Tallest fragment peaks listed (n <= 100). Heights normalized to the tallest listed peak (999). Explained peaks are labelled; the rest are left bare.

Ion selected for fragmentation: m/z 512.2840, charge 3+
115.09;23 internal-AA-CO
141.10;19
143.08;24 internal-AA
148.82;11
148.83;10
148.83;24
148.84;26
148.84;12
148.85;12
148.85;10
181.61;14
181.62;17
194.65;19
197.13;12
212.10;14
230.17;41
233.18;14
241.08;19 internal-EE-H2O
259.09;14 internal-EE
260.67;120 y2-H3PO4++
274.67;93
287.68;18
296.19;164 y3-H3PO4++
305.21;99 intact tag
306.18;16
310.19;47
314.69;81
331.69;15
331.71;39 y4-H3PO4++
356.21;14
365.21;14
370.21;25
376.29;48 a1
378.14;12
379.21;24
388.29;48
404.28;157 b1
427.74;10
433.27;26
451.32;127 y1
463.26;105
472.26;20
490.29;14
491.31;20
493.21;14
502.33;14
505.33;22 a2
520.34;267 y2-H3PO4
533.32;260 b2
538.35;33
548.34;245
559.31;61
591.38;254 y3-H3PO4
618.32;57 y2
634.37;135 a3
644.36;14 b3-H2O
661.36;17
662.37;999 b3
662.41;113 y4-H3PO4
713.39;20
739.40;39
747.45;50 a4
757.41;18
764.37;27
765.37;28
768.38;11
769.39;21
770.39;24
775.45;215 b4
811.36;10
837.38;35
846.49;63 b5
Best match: [+304.2071]-VEEIAAS[+79.9663]K[+304.2071] [confident]
Elemental formula: C52[13C]14H114N11[15N]4O23P | Error: +0.1 ppm | Intensity explained: 69% | Bond coverage: 7 of 7 | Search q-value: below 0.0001 | Taxon: Homo sapiens | Order taken from the database: none

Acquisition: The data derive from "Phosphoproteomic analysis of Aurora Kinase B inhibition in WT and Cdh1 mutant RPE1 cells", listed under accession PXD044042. Taxonomy: Homo sapiens. The sample: strain: RPE1; material: cells; tmt mix: wild type and Cdh1 mutant, barasertib and untreated. Digestion was done with trypsin. Fragmentation by HCD; spectra measured on Orbitrap Eclipse.